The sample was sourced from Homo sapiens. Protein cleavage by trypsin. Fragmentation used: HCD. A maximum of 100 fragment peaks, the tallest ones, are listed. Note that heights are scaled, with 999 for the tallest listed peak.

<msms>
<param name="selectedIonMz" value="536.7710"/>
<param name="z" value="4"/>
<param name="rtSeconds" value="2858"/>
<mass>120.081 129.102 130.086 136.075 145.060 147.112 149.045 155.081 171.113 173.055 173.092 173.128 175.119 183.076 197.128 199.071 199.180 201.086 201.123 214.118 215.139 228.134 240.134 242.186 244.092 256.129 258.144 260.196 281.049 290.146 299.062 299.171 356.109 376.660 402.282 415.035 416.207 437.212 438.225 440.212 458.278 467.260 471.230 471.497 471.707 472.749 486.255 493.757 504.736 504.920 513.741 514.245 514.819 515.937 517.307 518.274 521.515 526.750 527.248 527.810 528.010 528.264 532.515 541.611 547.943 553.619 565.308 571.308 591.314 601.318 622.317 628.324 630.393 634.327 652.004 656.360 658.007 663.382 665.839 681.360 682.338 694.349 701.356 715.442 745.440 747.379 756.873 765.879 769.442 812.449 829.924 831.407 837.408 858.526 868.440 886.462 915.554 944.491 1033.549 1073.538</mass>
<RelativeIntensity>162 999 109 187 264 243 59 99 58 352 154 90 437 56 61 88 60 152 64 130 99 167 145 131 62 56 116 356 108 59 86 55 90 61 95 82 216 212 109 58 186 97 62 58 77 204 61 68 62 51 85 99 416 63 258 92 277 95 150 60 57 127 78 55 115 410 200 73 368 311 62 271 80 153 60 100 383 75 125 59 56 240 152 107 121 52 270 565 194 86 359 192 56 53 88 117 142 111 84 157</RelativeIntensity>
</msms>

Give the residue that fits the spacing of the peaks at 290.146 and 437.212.
Delta = 147.066; match: phenylalanine (F) (residue mass 147.068).

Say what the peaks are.
ion	m/z
y_1 +R	175.12
y_2 +D	290.15
y_3 +F	437.21
y_4 +K	565.31
y_5 +E	694.35
y_6 +H	831.41
y_6++	416.21
y_7 +L	944.49
y_7++	472.75
y_8 +E	1073.54
y_9++ +K	601.32
y_10++ +E	665.84
y_11++ +A	701.36
y_12++ +E	765.88
y_13++ +K	829.92
y_13+++	553.62
y_14++ +L	886.46
y_14+++	591.31
y_15+++ +E	634.33
y_16+++ +A	658.01
y_16++++	493.76
b_1 +[Carbamyl]-E	173.06
b_2 +A	244.09
y_8-H2O++	528.26
y_12-H2O++	756.87
a_1	145.06
p-NH3++++	532.52
AE-CO internal	173.09
AE-H2O internal	183.08
AE internal	201.09
KE-H2O internal	240.13
LK internal	242.19
KE internal	258.14
imm. F	120.08

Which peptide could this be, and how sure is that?
  [Carbamyl]-EAELKEAEKELHEKFDR, 0.99